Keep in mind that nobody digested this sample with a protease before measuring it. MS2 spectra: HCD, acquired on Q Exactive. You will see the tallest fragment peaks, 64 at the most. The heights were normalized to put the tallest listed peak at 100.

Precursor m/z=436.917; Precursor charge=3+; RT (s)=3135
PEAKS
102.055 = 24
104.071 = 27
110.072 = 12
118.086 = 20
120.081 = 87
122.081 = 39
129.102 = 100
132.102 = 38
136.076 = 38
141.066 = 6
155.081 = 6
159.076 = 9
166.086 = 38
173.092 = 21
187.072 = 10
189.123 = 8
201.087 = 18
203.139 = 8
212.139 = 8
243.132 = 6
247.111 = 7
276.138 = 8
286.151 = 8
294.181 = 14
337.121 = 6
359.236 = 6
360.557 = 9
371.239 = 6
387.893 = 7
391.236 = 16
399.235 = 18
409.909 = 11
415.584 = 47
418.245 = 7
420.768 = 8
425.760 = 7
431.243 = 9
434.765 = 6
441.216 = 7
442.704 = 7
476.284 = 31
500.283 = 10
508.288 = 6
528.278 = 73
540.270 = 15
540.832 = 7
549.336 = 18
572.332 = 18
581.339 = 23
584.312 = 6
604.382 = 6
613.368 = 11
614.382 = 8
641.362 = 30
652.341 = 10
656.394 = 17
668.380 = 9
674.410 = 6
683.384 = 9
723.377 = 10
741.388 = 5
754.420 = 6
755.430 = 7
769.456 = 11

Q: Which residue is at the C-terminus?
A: Phenylalanine, written F.

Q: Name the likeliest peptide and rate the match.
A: REIELKVM[Oxidation]KF
P(correct): 0.99

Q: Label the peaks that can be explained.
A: 102.055 -> immonium E, 120.081 -> immonium F, 166.086 -> y1, 286.151 -> b2, 294.181 -> y2, 359.236 -> y6-CH4SO^2, 371.239 -> a3, 391.236 -> y6^2, 399.235 -> b3, 415.584 -> p-CH4SO^3, 425.760 -> b7-H2O^2, 431.243 -> p-NH3^3, 434.765 -> b7^2, 441.216 -> y3, 476.284 -> y4-CH4SO, 500.283 -> a4, 508.288 -> b8^2, 528.278 -> b4, 572.332 -> b9^2, 604.382 -> y5-CH4SO, 613.368 -> a5, 641.362 -> b5, 668.380 -> y5, 769.456 -> b6